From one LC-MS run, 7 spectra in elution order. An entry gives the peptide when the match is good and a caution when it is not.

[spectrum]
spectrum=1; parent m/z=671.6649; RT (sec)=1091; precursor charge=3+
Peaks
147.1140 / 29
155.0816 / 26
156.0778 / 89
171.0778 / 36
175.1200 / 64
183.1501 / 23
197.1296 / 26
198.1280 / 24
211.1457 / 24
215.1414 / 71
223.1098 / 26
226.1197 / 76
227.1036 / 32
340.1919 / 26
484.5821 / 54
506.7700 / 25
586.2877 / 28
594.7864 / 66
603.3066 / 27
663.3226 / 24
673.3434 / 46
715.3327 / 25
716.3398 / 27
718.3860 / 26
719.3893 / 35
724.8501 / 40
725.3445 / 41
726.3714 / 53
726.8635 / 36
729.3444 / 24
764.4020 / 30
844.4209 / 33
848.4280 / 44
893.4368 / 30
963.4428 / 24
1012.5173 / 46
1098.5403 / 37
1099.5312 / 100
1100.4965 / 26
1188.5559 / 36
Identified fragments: y_1 +H 156.0778, y_6 729.3444, y_8 +PH 963.4428, y_11 +PGA 1188.5559, y_11++ 594.7864, y_13++ +PY 724.8501, b_2 +LP 211.1457, b_3 +E 340.1919, a_2 183.1501, PGA internal 226.1197
Candidate: LPEPQPYPGAPHHSSYVH
Conf.: strong
Mods: none
Precursor error: +9.3 ppm
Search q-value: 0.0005
Cleavage: one end was not made by the enzyme

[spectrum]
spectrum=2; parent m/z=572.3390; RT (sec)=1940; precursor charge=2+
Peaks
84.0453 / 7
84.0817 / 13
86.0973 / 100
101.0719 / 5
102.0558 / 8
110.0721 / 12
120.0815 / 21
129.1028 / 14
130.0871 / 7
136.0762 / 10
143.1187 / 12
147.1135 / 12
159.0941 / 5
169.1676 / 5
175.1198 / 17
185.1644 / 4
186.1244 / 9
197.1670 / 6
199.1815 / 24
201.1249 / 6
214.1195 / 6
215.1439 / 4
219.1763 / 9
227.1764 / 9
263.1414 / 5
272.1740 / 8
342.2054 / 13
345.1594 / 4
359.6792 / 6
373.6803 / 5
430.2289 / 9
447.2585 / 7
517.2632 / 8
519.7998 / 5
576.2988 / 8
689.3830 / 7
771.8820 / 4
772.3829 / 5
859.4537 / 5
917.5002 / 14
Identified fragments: y_1 +K 147.1135, y_4 +SGK(fo) 447.2585, y_5 +E 576.2988, y_6 +I 689.3830, y_8 +DL 917.5002, b_2 +IL 227.1764, b_3 +D 342.2054, y_1-H2O 129.1028, y_1-NH3 130.0871, y_4-NH3 430.2289, a_2 199.1815, GK(fo)-CO internal 186.1244, GK(fo) internal 214.1195, immonium E-H2O 84.0453, immonium K-NH3 84.0817, immonium L/I 86.0973, immonium E 102.0558
Candidate: ILDLIESGK(fo)K
Conf.: strong
Mods: formylation on K9
Precursor error: +7.7 ppm
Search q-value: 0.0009

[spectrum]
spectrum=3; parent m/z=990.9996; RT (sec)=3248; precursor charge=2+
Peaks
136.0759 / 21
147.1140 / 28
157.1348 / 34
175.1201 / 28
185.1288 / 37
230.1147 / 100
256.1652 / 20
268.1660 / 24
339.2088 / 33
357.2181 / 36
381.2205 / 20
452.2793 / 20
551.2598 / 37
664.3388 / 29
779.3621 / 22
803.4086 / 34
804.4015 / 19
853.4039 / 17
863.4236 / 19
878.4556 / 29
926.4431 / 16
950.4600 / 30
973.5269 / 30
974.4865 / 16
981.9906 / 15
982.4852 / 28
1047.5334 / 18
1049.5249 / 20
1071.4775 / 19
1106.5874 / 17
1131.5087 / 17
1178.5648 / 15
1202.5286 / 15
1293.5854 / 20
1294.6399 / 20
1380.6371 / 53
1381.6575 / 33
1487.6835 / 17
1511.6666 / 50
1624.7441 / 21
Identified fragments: y_1 +K 147.1140, y_3 +AY 381.2205, y_7 950.4600, y_8 +V 1049.5249, y_10 +DE 1293.5854, y_11 +S 1380.6371, y_12 +M 1511.6666, y_13 +L 1624.7441, y_14++ +T 863.4236, b_2 +AI 185.1288, b_3 +A 256.1652, b_4 +T 357.2181, b_8 803.4086, b_11 +EVF 1178.5648, b_13 +H(cam)D 1487.6835, b_4-H2O 339.2088, b_5-H2O 452.2793, a_2 157.1348, p-H2O++ 981.9906, p-NH3++ 982.4852, immonium Y 136.0759
Candidate: AIATLMSDEVFH(cam)DIAYK
Conf.: moderate
Runners-up: AIATLMSDEVFHD(cam)IAYK (very weak)

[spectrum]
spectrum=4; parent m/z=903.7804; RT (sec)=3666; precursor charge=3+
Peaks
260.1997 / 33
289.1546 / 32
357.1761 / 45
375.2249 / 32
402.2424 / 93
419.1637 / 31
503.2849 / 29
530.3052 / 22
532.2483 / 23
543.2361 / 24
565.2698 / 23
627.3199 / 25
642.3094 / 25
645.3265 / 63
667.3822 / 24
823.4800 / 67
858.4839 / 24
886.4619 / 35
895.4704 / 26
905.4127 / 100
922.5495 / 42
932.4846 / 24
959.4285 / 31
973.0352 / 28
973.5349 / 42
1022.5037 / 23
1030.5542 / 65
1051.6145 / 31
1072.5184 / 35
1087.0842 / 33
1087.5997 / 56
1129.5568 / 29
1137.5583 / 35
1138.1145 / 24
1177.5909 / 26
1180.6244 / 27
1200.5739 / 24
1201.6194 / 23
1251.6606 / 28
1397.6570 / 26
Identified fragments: y_5 667.3822, y_7 +GV 823.4800, y_8 +V 922.5495, y_10 +EE 1180.6244, y_11 +A 1251.6606, b_8 959.4285, b_10++ +IG 565.2698, b_11 +A 1200.5739, y_6-NH3++ 375.2249
Candidate: (fo)-TFEHVTSEIGAEEAEEVGVEHLLR
Conf.: very weak
Runners-up: TFEHVTS(fo)EIGAEEAEEVGVEHLLR (very weak); TFEHVT(fo)SEIGAEEAEEVGVEHLLR (very weak); T(fo)FEHVTSEIGAEEAEEVGVEHLLR (very weak)

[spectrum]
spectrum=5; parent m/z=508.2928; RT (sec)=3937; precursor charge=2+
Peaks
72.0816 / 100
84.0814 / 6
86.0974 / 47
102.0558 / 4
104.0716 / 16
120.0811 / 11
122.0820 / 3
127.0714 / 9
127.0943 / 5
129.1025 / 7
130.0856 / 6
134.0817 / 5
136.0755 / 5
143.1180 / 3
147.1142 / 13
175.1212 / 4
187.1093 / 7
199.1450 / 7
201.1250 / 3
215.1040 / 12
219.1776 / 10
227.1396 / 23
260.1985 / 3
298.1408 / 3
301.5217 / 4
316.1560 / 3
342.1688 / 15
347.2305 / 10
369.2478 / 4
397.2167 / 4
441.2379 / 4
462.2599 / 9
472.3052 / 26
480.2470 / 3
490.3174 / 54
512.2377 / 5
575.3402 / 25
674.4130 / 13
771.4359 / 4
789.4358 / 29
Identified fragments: y_1 +K 147.1142, y_2 +I 260.1985, y_3 +S 347.2305, y_4 +D 462.2599, y_5 +L 575.3402, y_6 +V 674.4130, y_7 +D 789.4358, b_2 +(fo)-VV 227.1396, b_3 +D 342.1688, b_4 +V 441.2379, y_1-H2O 129.1025, y_1-NH3 130.0856, y_7-H2O 771.4359, a_2 199.1450, VD-CO internal 187.1093, SI internal 201.1250, VD internal 215.1040, immonium V 72.0816, immonium K-NH3 84.0814, immonium L/I 86.0974
Candidate: (fo)-VVDVLDSIK
Conf.: strong
Mods: formylation on the N-terminus
Precursor error: +11.1 ppm
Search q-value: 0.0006

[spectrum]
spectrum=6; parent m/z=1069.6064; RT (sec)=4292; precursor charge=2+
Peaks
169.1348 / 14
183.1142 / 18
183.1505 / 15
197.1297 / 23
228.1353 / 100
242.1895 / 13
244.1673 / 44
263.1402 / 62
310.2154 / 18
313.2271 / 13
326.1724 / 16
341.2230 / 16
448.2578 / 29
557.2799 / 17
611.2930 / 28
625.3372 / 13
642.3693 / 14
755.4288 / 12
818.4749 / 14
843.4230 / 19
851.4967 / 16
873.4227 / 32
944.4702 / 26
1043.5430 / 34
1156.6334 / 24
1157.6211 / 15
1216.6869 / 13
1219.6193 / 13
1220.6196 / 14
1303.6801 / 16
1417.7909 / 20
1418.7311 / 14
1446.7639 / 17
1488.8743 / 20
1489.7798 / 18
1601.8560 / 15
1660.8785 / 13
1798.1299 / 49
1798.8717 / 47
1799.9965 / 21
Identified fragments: y_2 +PK 244.1673, y_8 843.4230, y_9 +T 944.4702, y_10 +V 1043.5430, y_11 +I 1156.6334, y_12 +F 1303.6801, y_15 +LAN 1601.8560, b_3 +GAV 228.1353, b_4 +I 341.2230, b_9-NH3 818.4749, a_4 313.2271, VIP internal 310.2154
Candidate: GAVIPVLANFIVTGEEQGVPK
Conf.: strong
Mods: none
Precursor error: +9.3 ppm
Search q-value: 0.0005
Cleavage: one end was not made by the enzyme

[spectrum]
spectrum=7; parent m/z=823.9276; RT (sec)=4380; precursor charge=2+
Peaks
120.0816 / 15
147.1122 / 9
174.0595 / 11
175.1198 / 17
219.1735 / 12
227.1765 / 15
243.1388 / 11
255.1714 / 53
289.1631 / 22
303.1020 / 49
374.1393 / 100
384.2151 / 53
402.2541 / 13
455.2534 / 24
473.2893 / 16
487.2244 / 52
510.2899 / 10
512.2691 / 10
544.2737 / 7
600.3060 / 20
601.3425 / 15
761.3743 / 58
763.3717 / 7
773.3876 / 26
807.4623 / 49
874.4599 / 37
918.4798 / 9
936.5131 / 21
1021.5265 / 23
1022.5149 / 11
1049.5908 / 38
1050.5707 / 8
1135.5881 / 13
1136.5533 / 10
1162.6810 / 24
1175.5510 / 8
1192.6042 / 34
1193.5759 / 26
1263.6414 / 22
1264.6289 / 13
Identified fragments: y_1 +R 175.1198, y_2 +N 289.1631, y_4 +AL 473.2893, y_5 +Q 601.3425, y_6 +C(cam) 761.3743, y_7 +I 874.4599, y_8 +F 1021.5265, y_9 +N 1135.5881, y_10 +G 1192.6042, y_11 +A 1263.6414, b_2 +(fo)-LL 255.1714, b_3 +E 384.2151, b_4 +A 455.2534, b_5 +G 512.2691, b_7 +NF 773.3876, y_10-NH3 1175.5510, a_2 227.1765, immonium F 120.0816
Candidate: (fo)-LLEAGNFIC(cam)QALNR
Conf.: strong
Mods: formylation on the N-terminus and carbamidomethylation on C9
Precursor error: +9.7 ppm
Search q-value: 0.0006

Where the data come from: In terms of species, the sample is from Homo sapiens. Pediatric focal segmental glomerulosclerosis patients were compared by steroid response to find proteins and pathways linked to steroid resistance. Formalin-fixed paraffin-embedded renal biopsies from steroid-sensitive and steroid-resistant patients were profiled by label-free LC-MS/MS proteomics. FFPE sections deparaffinized (xylene, ethanol series), lysed/reduced/alkylated at 99°C, trypsin digested, C18 desalted; EASY-nLC 1200 C18 75 min gradient on Q Exactive HF-X, DDA, HCD. Sample details: material: kidney biopsy, formalin-fixed paraffin-embedded; clinical group: focal segmental glomerulosclerosis (children). Cleavage enzyme: trypsin. Which fragmentation method? HCD.